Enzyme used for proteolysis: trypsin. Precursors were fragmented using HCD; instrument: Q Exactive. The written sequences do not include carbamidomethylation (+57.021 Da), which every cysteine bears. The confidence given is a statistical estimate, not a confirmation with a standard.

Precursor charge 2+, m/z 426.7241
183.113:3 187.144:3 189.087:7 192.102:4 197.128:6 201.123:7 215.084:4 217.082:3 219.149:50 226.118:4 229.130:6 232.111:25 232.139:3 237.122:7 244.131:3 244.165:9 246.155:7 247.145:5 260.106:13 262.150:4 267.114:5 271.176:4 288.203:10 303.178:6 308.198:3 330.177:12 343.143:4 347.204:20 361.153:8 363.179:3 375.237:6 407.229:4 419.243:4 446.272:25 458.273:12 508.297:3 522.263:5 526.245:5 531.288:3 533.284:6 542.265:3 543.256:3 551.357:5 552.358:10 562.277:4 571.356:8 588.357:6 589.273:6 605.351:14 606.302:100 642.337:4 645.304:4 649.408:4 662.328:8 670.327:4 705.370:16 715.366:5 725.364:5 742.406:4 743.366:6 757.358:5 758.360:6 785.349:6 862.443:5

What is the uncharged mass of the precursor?
851.434 Da, obtained as 2 × (m/z − 1.00728).

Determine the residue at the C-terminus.
Arginine, symbol R.

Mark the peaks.
606.302 is y5, 219.149 is a2, 232.111 is internal VC-CO, 446.272 is y4, 347.204 is y3, 705.370 is y6, 260.106 is internal VC, 330.177 is y3-NH3, 361.153 is internal CVT, 246.155 is y2, 201.123 is internal VT, 247.145 is b2, 343.143 is internal CVT-H2O, 183.113 is internal VT-H2O

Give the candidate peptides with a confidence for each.
1. FVCVTAR | confident

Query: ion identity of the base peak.
m/z 606.302 represents y5, namely the last 5 residues (CVTAR), charge 1+.